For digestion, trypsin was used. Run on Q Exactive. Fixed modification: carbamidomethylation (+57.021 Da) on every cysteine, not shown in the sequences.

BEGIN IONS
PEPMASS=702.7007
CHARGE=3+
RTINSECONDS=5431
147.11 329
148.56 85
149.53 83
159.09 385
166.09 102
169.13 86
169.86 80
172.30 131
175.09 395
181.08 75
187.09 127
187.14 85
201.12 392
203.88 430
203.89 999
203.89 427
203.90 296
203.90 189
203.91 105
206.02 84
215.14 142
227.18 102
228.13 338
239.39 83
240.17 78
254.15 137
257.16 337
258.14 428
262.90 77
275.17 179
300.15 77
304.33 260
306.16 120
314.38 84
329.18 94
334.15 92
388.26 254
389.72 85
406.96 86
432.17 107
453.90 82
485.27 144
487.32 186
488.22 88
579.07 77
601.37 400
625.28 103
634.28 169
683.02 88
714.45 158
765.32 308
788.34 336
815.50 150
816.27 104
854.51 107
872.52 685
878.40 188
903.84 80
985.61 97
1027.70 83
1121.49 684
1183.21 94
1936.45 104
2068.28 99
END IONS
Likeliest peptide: FWYHMLGADIGTLNVIQK, secure, 99%
Elemental formula: C99H148N24O25S; Share of listed intensity explained: 44%; Bond coverage: 13 of 17; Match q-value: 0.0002; Observed mass: 2105.080 Da
Explained peaks:
  872.52 y8
  1121.49 b9
  258.14 y2-NH3
  601.37 y5
  159.09 Imm-W
  257.16 y2-H2O
  147.11 y1
  765.32 b5
  388.26 y3
  878.40 b6
  487.32 y4
  275.17 y2
  634.28 b4
  714.45 y6
  815.50 y7
  306.16 a2
  854.51 y8-H2O
  432.17 internal-YHM
  985.61 y9
  329.18 internal-TLN
  334.15 b2
  300.15 internal-ADI